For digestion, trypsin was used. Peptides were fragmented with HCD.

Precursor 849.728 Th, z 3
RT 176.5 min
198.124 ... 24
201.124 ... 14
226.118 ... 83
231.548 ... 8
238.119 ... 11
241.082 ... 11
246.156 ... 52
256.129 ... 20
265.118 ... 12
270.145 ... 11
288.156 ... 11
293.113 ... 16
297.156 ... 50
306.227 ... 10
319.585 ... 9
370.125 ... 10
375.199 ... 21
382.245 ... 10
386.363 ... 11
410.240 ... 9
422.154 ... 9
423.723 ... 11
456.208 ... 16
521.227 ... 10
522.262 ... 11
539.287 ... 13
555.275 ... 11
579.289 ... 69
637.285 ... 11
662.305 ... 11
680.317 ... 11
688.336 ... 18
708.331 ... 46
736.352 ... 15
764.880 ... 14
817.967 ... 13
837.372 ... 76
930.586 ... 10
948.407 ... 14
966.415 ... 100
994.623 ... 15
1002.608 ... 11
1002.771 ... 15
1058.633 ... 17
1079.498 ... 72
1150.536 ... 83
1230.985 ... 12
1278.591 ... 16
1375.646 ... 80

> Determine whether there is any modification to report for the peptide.
Modifications to report: none.

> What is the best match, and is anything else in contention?
* VSSLADYMASFPQALEEEGFEAR	very strong, 99%

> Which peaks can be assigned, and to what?
198.124 (internal PQ-CO); 201.124 (internal SL); 226.118 (internal PQ); 246.156 (y2); 256.129 (b3-H2O); 270.145 (internal SSL-H2O); 288.156 (internal SSL); 297.156 (internal PQA); 375.199 (y3); 410.240 (internal PQAL); 522.262 (y4); 555.275 (b6-H2O); 579.289 (y5); 708.331 (y6); 736.352 (b7); 837.372 (y7); 948.407 (y8-H2O); 966.415 (y8); 1079.498 (y9); 1150.536 (y10); 1278.591 (y11); 1375.646 (y12)

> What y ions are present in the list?
y2, y3, y4, y5, y6, y7, y8, y9, y10, y11 and y12.

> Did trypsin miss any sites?
It has none.